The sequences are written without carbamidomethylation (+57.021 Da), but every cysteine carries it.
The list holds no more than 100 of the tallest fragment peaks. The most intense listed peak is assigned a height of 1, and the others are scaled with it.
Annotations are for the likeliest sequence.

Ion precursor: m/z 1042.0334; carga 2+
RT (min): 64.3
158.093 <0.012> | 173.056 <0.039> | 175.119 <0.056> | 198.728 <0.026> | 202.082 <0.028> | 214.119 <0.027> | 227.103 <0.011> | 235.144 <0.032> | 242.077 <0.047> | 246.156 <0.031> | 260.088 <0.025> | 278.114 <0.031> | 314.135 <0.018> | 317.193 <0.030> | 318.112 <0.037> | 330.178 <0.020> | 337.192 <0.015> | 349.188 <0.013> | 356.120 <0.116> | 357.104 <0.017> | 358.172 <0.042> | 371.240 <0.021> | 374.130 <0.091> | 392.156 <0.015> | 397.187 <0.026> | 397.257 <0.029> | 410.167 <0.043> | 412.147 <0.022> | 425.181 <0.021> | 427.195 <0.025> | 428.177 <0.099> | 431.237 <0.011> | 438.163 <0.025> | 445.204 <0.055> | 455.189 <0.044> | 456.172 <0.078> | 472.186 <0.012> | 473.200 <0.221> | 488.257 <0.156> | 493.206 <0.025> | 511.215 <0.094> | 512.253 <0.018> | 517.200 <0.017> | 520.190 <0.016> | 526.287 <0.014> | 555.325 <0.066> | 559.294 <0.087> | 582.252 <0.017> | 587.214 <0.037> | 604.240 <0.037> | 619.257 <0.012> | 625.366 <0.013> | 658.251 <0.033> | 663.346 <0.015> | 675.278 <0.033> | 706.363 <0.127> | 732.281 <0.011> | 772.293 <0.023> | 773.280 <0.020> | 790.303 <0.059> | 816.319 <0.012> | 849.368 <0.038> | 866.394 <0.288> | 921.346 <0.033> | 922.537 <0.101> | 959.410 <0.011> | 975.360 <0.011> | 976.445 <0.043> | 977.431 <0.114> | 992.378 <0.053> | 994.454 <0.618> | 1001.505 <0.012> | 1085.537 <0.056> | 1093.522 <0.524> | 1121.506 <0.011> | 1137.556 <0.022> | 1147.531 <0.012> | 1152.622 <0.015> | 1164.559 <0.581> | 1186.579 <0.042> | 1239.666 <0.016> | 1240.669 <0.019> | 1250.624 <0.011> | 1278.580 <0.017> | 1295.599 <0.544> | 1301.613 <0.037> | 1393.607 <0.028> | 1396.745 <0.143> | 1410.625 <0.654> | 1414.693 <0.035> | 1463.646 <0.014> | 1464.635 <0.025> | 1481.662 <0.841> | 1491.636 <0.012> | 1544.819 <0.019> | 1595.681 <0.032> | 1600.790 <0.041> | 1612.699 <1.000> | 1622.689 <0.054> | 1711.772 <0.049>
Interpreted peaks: 1396.745 -> y12, 922.537 -> y8, 235.144 -> a2, 397.257 -> y3, 1152.622 -> y10, 526.287 -> y9 2+, 625.366 -> y5
Peptide: YVGGYFPFTEPSIEVHIK - 90%
Elemental formula: C101H143N21O27; Calculated monoisotopic mass: 2082.0462 Da; Share of listed intensity explained: 4%; Bonds covered: 6 of 17; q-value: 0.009
Probably mixed in: DGSNVMADMAVQCFAGNAAR (2+), giving 173.056 -> b2, 175.119 -> y1, 246.156 -> y2, 260.088 -> b3, 317.193 -> y3, 374.130 -> b4, 431.237 -> y4, 473.200 -> b5, 488.257 -> y5, 559.294 -> y6, 604.240 -> b6, 675.278 -> b7, 706.363 -> y7, 790.303 -> b8, 866.394 -> y8, 921.346 -> b9, 992.378 -> b10, 994.454 -> y9, 1093.522 -> y10, 1164.559 -> y11, 1295.599 -> y12, 1410.625 -> y13, 1481.662 -> y14, 1612.699 -> y15, 1711.772 -> y16

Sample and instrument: Conditions of this sample: organism: Treponema phagedenis; material: cell pellet. Protein cleavage by trypsin. Spectrometer: Q Exactive.